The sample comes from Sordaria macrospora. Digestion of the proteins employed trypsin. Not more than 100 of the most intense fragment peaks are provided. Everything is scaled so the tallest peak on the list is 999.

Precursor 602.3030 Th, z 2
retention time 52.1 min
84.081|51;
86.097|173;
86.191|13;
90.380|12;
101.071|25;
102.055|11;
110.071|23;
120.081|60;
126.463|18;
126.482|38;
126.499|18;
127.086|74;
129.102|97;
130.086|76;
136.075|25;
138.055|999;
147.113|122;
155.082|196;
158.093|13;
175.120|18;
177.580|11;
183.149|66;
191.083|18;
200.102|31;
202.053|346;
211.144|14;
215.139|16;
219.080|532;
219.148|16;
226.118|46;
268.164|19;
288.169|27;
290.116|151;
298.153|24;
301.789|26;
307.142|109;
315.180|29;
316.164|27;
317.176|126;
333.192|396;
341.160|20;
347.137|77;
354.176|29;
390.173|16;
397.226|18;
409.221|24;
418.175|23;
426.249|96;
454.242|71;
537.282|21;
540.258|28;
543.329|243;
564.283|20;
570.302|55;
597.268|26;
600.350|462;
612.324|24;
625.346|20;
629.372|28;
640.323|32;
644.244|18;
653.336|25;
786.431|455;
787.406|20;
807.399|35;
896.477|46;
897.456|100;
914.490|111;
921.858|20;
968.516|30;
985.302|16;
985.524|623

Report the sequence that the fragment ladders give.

Neutral precursor mass: 1202.591 Da, from m/z 602.3030 at charge 2+.

In the y series, reading runs from the C-terminus and begins at water plus a proton (19.018):
y1 147.113: +128.095 = K
y2 333.192: +186.079 = W
y4 543.329: +210.137 = perhaps L/I + P (order unknown)
y5 600.350: +57.021 = G
y6 786.431: +186.081 = W
y7 914.490: +128.059 = Q
y8 985.524: +71.034 = A
Delta mass, final y ion to intact peptide (MH+): 218.07 = perhaps A + M(+15.99), or M + S (order unknown)

b ladder as read from the N-terminus, with a proton (1.007) as the base:
b2 219.080: +218.073 = perhaps A + M(+15.99), or M + S (order unknown)
b3 290.116: +71.036 = A
b4 418.175: +128.059 = Q

Together the steps give <218.073>AQWG<210.137>WK, with each open stretch written as its mass.

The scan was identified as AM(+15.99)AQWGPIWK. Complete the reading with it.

Gap 218.073 -> AM(+15.99) (218.073)
Gap 210.137 -> PI (210.137)
Whole peptide: calculated 1202.591 Da, measured 1202.591.

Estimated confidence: confident, 99%
Annotation: 147.113: y1; 333.192: y2; 543.329: y4; 600.350: y5; 786.431: y6; 914.490: y7; 985.524: y8; 219.080: b2; 290.116: b3; 418.175: b4; 129.102: y1-H2O; 130.086: y1-NH3; 315.180: y2-H2O; 316.164: y2-NH3; 897.456: y7-NH3; 155.082: b2-CH4SO; 226.118: b3-CH4SO; 354.176: b4-CH4SO; 540.258: b5-CH4SO; 644.244: b6-NH3; 191.083: a2; 570.302: p-CH4SO++; 183.149: int PI-CO; 200.102: int AQ; 211.144: int PI; 268.164: int GPI; 341.160: int WGP; 347.137: int M(+15.99)AQ; 397.226: int PIW; 454.242: int WGPI; 84.081: imm K-NH3; 86.097: imm L/I; 101.071: imm Q